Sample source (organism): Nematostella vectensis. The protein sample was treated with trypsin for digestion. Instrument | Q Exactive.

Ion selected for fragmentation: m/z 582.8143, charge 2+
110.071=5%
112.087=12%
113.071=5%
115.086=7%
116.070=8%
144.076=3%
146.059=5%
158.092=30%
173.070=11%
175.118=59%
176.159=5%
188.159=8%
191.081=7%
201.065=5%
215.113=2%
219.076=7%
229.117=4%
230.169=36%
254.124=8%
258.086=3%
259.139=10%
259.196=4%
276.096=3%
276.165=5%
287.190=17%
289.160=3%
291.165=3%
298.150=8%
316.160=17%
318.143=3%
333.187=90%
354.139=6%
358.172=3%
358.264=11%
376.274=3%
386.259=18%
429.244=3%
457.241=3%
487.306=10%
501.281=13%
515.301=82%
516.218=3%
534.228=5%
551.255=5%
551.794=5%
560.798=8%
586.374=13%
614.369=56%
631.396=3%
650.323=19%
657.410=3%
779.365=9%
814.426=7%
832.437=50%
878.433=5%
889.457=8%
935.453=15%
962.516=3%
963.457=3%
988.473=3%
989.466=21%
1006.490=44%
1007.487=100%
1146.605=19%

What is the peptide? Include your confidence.
(+229.16)-GVEVW(+31.99)GTR
Reliability: highly likely
Alternatives: none in contention

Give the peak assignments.
175.118 -> y1 +R, 276.165 -> y2 +T, 333.187 -> y3 +G, 551.255 -> y4 +W(+31.99), 650.323 -> y5 +V, 779.365 -> y6 +E, 878.433 -> y7 +V, 287.190 -> b1 +(+229.16)-G, 386.259 -> b2 +V, 515.301 -> b3 +E, 614.369 -> b4 +V, 832.437 -> b5 +W(+31.99), 889.457 -> b6 +G, 158.092 -> y1-NH3, 259.139 -> y2-NH3, 316.160 -> y3-NH3, 534.228 -> y4-NH3, 814.426 -> b5-H2O, 259.196 -> a1, 358.264 -> a2, 487.306 -> a3, 586.374 -> a4, 229.117 -> internal VE, 276.096 -> internal W(+31.99)G, 318.143 -> internal VW(+31.99), 112.087 -> imm. R-NH3, 230.169 -> cleaved tag

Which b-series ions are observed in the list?
b1, b2, b3, b4, b5 and b6.

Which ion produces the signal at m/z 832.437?
Ion: b5. m/z: 832.437. Corresponds to the first 5 residues (GVEVW), charge 1+.